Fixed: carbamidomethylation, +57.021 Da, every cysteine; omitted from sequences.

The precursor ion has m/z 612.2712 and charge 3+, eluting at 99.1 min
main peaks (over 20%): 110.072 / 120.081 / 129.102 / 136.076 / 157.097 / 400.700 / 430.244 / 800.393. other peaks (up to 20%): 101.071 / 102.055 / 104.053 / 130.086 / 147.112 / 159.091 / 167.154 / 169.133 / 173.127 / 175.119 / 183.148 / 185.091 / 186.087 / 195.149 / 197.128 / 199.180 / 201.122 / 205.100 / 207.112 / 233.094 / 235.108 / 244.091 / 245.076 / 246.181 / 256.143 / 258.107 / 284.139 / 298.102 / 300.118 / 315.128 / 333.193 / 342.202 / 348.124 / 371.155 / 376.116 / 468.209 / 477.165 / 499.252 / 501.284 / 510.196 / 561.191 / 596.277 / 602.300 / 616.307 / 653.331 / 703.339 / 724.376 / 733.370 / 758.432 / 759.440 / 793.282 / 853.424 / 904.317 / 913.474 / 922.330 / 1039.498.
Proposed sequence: TMDEMGQEIPSDAPWK (confident, 99%)
Molecular formula: C78H119N19O28S2
Monoisotopic mass: 1833.7913 Da
Precursor error: +0.2 ppm
Explained intensity: 63%
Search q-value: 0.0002
Source protein: Amine oxidase [flavin-containing] B (Maob, Q8BW75)
Species: Mus musculus
Precursor neutral mass: 1833.792 Da
Ions assigned: [(147.11, "y1"), (333.19, "y2"), (430.24, "y3"), (501.28, "y4"), (616.31, "y5"), (703.34, "y6"), (800.39, "y7"), (400.70, "y7 2+"), (913.47, "y8"), (233.09, "b2"), (348.12, "b3"), (477.17, "b4"), (793.28, "b7"), (922.33, "b8"), (129.10, "y1-H2O"), (130.09, "y1-NH3"), (207.11, "y3-NH3 2+"), (904.32, "b8-H2O"), (205.10, "a2"), (157.10, "PS-CO internal"), (185.09, "PS internal"), (186.09, "GQ internal"), (245.08, "DE internal"), (256.14, "PW-CO internal"), (258.11, "QE internal"), (284.14, "PW internal"), (300.12, "PSD internal"), (315.13, "GQE internal"), (371.16, "PSDA internal"), (376.12, "MDE internal"), (468.21, "PSDAP internal"), (101.07, "Imm-Q"), (102.06, "Imm-E"), (104.05, "Imm-M"), (159.09, "Imm-W")]

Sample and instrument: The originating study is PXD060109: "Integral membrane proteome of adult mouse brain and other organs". Sampled organism(s): Mus musculus. The sample: genotype: wild type; material: heart; extract: integral membrane fraction (carbonate-extracted); time: adult. Cleavage enzyme: trypsin.